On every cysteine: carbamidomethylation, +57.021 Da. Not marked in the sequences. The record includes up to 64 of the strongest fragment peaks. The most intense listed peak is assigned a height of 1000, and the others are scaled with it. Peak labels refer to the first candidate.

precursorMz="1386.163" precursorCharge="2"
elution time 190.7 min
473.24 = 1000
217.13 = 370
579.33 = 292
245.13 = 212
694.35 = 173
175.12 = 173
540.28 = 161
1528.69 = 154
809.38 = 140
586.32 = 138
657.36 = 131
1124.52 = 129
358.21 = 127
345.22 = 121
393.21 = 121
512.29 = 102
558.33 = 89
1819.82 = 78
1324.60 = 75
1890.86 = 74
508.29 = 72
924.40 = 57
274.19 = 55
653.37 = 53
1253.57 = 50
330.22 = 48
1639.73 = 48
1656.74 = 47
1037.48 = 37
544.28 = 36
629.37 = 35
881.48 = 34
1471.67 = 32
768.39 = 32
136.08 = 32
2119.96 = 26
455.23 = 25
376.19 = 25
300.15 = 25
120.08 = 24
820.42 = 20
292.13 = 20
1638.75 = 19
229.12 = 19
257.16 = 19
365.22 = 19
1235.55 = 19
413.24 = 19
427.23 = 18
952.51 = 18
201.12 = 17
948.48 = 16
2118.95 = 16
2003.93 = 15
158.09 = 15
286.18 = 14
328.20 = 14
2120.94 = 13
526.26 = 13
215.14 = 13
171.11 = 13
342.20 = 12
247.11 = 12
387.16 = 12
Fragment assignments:
ion	m/z
F immonium	120.08
Y immonium	136.08
y1-NH3	158.09
internal-AV	171.11
y1	175.12
internal-SL	201.12
internal-PF-CO	217.13
internal-LD	229.12
internal-PF	245.13
y2-NH3	257.16
y2	274.19
internal-YQ	292.13
internal-DIA	300.15
y3-NH3	328.20
internal-LDI	342.20
y3	345.22
internal-IPF	358.21
a4	365.22
b4-NH3	376.19
b4	393.21
internal-LDIA	413.24
internal-PFLD	473.24
y4	508.29
a5	512.29
b5	540.28
y5	579.33
internal-PFLDI	586.32
b6	653.37
internal-PFLDIA	657.36
y6	694.35
b7	768.39
y7	809.38
b8	881.48
y8	924.40
b9	952.51
y9	1037.48
y10	1124.52
y11-H2O	1235.55
y11	1253.57
y12	1324.60
y13	1471.67
y14	1528.69
y15-H2O	1638.75
y15-NH3	1639.73
y15	1656.74
y16	1819.82
y17	1890.86
y18	2003.93
y19	2118.95
y19 isotope	2119.96
Peptide: [Gln->pyro-Glu]-QAIPFLDIAYQGFAESLDDDAYAVR
Match confidence: confident, 98%
Close rivals: n/a
Molecular formula: C127H183N29O41
Intensity explained: 93%
Backbone bonds with an ion: 21 of 24
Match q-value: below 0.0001
Protein match: Aminotransferase (tyrB, B4EYI8)
Location: 206-230

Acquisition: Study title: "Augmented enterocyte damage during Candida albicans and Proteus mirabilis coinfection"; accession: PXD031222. Species in the dataset: Candida albicans and Proteus mirabilis HI4320. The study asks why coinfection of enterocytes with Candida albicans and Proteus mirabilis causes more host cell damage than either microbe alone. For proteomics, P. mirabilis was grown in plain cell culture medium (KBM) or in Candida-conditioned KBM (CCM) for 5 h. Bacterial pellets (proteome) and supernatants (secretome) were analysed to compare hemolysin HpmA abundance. Sample details: strain: HI4320; medium: KBM cell culture medium; treatment: none (unconditioned medium); time: 5 h. The peptides come from proteins digested with trypsin. Measurements were performed with Q Exactive HF as the instrument.